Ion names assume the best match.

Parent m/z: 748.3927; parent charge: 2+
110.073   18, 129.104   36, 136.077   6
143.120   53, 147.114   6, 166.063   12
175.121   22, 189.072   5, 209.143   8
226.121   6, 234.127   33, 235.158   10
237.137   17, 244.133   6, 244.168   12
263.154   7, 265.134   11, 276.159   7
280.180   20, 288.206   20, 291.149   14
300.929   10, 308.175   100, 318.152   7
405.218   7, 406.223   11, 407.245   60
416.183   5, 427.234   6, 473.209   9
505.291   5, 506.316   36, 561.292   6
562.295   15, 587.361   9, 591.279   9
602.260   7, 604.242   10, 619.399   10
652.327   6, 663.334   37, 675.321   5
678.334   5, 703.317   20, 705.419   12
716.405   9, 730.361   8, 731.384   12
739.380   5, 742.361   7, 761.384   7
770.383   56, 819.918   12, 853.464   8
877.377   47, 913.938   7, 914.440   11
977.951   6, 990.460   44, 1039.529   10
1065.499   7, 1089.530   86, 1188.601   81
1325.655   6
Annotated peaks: b2 = 308.175, y10 = 1089.530, y11 = 1188.601, b3 = 407.245, a1 = 143.120, y8 = 877.377, y9 = 990.460, y12^2 = 663.334, b4 = 506.316, y1 = 175.121, a2 = 280.180, imm(H) = 110.073, int. HV = 237.137, b5 = 619.399, y5 = 591.279, int. HV-CO = 209.143, b12-H2O^2 = 652.327, y12 = 1325.655, precursor-H2O^2 = 739.380
ID: [Carbamidomethyl]-IHVVLGNDETGER
Confidence: medium, 80%
Not ruled out: none found

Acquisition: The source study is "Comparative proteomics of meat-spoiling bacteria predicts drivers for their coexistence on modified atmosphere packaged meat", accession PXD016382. Sample details: material: bacterial cells; medium: meat simulation medium; time: exponential growth phase. Peptides were generated by digestion with trypsin. MS instrument: Q Exactive HF-X | fragmentation: HCD.